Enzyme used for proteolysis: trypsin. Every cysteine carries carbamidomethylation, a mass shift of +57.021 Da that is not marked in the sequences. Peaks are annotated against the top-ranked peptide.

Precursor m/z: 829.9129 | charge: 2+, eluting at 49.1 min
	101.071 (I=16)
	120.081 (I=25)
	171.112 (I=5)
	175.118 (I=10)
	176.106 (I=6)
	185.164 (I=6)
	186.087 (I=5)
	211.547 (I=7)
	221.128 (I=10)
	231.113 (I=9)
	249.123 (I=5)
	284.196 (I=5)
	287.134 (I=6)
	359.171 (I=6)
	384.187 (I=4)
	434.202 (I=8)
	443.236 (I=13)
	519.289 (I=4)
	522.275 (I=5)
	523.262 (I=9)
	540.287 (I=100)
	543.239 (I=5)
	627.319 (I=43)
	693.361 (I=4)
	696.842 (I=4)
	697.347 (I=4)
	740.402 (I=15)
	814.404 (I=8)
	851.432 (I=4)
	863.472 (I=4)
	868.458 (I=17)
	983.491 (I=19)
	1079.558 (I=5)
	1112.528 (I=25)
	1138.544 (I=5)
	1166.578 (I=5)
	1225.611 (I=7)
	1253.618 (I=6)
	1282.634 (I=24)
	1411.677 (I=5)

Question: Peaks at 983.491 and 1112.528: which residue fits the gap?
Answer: The observed gap, 129.037, agrees with the residue mass of glutamate (E), 129.043.

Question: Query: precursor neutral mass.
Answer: The calculation (m/z − 1.00728) × 2 returns 1657.811 Da.

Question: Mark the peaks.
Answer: 101.07 [Q immonium], 120.08 [F immonium], 171.11 [internal GL], 175.12 [y1], 186.09 [internal QG], 221.13 [a2], 231.11 [b2-H2O], 249.12 [b2], 287.13 [internal TQG], 359.17 [b3-H2O], 434.20 [b4], 443.24 [y4], 523.26 [y5-NH3], 540.29 [y5], 627.32 [y6], 696.84 [y13-H2O 2+], 697.35 [y13-H2O 2+ 13C], 740.40 [y7], 851.43 [y8-NH3], 868.46 [y8], 983.49 [y9], 1112.53 [y10], 1225.61 [y11], 1282.63 [y12]

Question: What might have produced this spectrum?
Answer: FTQGLEDQLSPPGNR - 0.99